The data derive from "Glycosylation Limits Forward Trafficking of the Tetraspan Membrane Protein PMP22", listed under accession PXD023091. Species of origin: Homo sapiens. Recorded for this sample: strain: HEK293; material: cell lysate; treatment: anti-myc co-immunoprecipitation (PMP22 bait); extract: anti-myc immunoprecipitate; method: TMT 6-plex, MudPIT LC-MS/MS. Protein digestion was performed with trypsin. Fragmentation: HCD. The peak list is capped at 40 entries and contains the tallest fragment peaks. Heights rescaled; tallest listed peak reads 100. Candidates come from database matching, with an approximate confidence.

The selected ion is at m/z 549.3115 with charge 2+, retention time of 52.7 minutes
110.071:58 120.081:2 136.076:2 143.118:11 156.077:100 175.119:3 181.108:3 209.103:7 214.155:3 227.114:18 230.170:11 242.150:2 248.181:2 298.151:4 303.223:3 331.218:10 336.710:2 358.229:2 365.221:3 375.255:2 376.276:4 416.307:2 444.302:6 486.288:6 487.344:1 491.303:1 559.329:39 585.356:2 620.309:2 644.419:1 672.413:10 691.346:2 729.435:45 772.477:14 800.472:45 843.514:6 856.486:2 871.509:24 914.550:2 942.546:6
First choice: (tmt)-TIDLGAAAH
Probability correct: 0.99
Modifications: a TMT 6/10/11-plex tag on the N-terminus | Formula: C45[13C]4H81N12[15N]O15 | Calculated mass: 1096.6080 Da | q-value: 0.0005 | Species: Homo sapiens | Neutral mass: 1096.608 Da
What each peak is:
- y1+, 156.077
- imm H, 110.071
- b5+, 729.435
- b6+, 800.472
- b3+, 559.329
- b7+, 871.509
- y2+, 227.114
- a6+, 772.477
- intact tag, 230.170
- b1+, 331.218
- b4+, 672.413
- y2-H2O+, 209.103
- b8+, 942.546
- b2+, 444.302
- a7+, 843.514
- y3+, 298.151
- a1+, 303.223
- a2+, 416.307
- a8+, 914.550
- internal-LGA, 242.150
- a4+, 644.419